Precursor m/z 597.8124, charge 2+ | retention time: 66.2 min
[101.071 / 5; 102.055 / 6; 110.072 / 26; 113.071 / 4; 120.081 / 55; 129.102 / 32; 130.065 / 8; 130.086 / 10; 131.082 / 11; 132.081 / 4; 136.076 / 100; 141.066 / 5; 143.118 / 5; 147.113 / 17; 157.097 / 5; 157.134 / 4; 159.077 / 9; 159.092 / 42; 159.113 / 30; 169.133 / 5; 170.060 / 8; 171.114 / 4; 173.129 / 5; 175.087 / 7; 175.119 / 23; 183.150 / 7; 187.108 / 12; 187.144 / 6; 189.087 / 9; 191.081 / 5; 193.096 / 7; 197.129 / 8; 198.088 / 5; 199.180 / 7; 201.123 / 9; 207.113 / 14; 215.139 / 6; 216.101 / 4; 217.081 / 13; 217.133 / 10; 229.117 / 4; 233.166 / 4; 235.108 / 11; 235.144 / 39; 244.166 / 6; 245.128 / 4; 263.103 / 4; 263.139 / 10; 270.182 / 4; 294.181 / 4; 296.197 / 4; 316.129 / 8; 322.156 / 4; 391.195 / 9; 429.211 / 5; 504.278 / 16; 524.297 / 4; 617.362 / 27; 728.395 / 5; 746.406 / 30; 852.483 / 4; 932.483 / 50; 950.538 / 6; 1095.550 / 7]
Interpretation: VYWELLSER
Probability: 0.99
Mods: none | Chemical formula: C56H83N13O16 | Calculated mass: 1193.6081 Da | Precursor mass error: +1.8 ppm | Bond coverage: 7 of 8 | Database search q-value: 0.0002 | From protein: LD30155p (lost, Q9VN21) | Observed mass: 1193.610 Da | Cleavage: one end was not made by the enzyme
Interpreted peaks: 102.06 -> imm E | 136.08 -> imm Y | 159.09 -> imm W | 173.13 -> internal LS-CO | 175.12 -> y1 | 189.09 -> internal SE-CO | 201.12 -> internal LS | 217.08 -> internal SE | 235.14 -> a2 | 245.13 -> b2-H2O | 263.14 -> b2 | 316.13 -> internal WE | 391.20 -> y3 | 429.21 -> internal WEL | 504.28 -> y4 | 617.36 -> y5 | 728.40 -> y6-H2O | 746.41 -> y6 | 932.48 -> y7 | 1095.55 -> y8

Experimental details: Organism of origin: Drosophila melanogaster. Digestion was done with trypsin. Instrument used: Q Exactive. Fragmentation used: HCD.